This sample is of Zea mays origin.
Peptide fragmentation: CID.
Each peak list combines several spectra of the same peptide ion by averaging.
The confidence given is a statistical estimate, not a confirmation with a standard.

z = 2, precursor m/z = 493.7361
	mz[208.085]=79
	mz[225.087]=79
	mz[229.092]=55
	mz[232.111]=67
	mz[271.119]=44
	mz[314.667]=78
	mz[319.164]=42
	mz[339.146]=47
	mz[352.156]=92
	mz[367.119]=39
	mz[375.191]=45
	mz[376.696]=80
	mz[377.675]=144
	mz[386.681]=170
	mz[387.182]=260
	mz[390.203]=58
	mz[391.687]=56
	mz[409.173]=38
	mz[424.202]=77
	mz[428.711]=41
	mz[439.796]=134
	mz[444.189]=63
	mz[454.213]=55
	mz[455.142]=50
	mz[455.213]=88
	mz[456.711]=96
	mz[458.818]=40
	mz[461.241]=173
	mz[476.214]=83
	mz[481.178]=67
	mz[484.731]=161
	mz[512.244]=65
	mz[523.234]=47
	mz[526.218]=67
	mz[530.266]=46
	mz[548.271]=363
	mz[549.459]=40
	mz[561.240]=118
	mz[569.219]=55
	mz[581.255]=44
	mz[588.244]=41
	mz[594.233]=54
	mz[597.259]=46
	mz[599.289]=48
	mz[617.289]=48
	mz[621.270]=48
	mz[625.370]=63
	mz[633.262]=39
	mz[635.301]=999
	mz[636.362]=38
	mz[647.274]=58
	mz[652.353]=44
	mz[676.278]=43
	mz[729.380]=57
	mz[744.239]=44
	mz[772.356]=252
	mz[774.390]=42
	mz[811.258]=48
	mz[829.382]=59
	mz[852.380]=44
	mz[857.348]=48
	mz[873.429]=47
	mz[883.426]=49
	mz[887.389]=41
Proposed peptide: VDHSSAASGR
ID confidence: confident, 99%
Other possibilities: none
Chemical formula: C38H63N15O16
Calculated monoisotopic mass: 985.4577 Da
Stretches of unproven order: S8-R10
Peak assignments:
	mz[208.085]=79 = unassigned
	mz[225.087]=79 = unassigned
	mz[229.092]=55 = unassigned
	mz[232.111]=67 = unassigned
	mz[271.119]=44 = unassigned
	mz[314.667]=78 = unassigned
	mz[319.164]=42 = y(3)
	mz[339.146]=47 = unassigned
	mz[352.156]=92 = b(3)
	mz[367.119]=39 = unassigned
	mz[375.191]=45 = unassigned
	mz[376.696]=80 = unassigned
	mz[377.675]=144 = y(8)-H2O^2
	mz[386.681]=170 = y(8)^2
	mz[387.182]=260 = unassigned
	mz[390.203]=58 = y(4)
	mz[391.687]=56 = unassigned
	mz[409.173]=38 = unassigned
	mz[424.202]=77 = unassigned
	mz[428.711]=41 = unassigned
	mz[439.796]=134 = unassigned
	mz[444.189]=63 = y(9)^2
	mz[454.213]=55 = unassigned
	mz[455.142]=50 = unassigned
	mz[455.213]=88 = unassigned
	mz[456.711]=96 = unassigned
	mz[458.818]=40 = unassigned
	mz[461.241]=173 = y(5)
	mz[476.214]=83 = unassigned
	mz[481.178]=67 = unassigned
	mz[484.731]=161 = p-H2O^2
	mz[512.244]=65 = unassigned
	mz[523.234]=47 = unassigned
	mz[526.218]=67 = b(5)
	mz[530.266]=46 = y(6)-H2O
	mz[548.271]=363 = y(6)
	mz[549.459]=40 = unassigned
	mz[561.240]=118 = unassigned
	mz[569.219]=55 = unassigned
	mz[581.255]=44 = unassigned
	mz[588.244]=41 = unassigned
	mz[594.233]=54 = unassigned
	mz[597.259]=46 = b(6)
	mz[599.289]=48 = unassigned
	mz[617.289]=48 = y(7)-H2O
	mz[621.270]=48 = unassigned
	mz[625.370]=63 = unassigned
	mz[633.262]=39 = unassigned
	mz[635.301]=999 = y(7)
	mz[636.362]=38 = unassigned
	mz[647.274]=58 = unassigned
	mz[652.353]=44 = unassigned
	mz[676.278]=43 = unassigned
	mz[729.380]=57 = unassigned
	mz[744.239]=44 = unassigned
	mz[772.356]=252 = y(8)
	mz[774.390]=42 = unassigned
	mz[811.258]=48 = unassigned
	mz[829.382]=59 = unassigned
	mz[852.380]=44 = unassigned
	mz[857.348]=48 = unassigned
	mz[873.429]=47 = unassigned
	mz[883.426]=49 = unassigned
	mz[887.389]=41 = y(9)